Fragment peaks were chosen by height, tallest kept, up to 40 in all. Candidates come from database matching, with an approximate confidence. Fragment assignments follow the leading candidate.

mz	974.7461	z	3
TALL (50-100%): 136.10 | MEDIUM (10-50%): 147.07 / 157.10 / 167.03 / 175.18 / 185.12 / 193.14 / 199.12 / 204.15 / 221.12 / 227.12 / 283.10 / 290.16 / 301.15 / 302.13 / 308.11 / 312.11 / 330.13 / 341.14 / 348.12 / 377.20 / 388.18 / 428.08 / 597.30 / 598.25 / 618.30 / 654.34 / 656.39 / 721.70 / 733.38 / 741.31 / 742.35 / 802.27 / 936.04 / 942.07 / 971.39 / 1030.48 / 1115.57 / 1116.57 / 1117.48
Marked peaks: none made
ID: not identified
Measured neutral mass: 2921.216 Da

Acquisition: Origin (species): Mus musculus. MS instrument: Orbitrap Fusion Lumos. Expect fragment mass errors of up to 0.5 m/z.